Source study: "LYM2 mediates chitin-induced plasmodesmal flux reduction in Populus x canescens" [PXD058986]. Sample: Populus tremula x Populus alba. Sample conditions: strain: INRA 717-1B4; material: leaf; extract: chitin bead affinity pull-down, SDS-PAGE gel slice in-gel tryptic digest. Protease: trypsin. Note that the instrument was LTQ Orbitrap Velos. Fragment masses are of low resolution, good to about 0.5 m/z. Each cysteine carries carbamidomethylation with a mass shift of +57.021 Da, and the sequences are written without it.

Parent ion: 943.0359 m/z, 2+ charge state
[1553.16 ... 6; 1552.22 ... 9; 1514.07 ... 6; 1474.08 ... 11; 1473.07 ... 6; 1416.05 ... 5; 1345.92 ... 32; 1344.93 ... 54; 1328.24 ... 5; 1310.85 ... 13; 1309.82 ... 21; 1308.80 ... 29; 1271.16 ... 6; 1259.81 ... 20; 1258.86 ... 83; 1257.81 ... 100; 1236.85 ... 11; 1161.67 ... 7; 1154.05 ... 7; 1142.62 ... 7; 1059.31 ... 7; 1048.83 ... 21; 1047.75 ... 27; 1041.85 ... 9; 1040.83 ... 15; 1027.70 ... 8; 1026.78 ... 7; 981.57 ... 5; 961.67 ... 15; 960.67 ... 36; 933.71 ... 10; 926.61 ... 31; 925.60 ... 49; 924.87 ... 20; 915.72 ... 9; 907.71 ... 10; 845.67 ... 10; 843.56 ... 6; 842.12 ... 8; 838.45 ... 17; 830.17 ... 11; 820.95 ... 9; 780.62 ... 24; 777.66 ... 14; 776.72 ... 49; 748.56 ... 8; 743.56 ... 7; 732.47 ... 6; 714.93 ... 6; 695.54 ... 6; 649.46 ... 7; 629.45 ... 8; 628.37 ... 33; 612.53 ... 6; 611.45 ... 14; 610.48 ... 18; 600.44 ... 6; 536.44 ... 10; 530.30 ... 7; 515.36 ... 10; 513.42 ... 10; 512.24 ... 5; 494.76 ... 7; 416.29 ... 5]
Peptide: LIVSGASPLSPDVLEFLK
Match confidence: confident, 99%
Runners-up: none close
Monoisotopic mass: 1884.0608 Da | Precursor error: -1.9 ppm | Share of listed intensity explained: 62% | Neutral mass: 1884.057 Da
Ion assignments:
- a6, 513.42
- y9-H2O++, 515.36
- y4, 536.44
- a7, 600.44
- b7-H2O, 610.48
- b7, 628.37
- y5, 649.46
- y6, 748.56
- y15++, 780.62
- y16++, 830.17
- b9, 838.45
- y7-H2O, 845.67
- b10-H2O, 907.71
- b10, 925.60
- b10 iso1, 926.61
- y8, 960.67
- y8 iso1, 961.67
- y9, 1047.75
- y9 iso1, 1048.83
- y10-H2O, 1142.62
- b13, 1236.85
- y11, 1257.81
- y11 iso1, 1258.86
- y12, 1344.93
- y12 iso1, 1345.92
- y13, 1416.05
- y14, 1473.07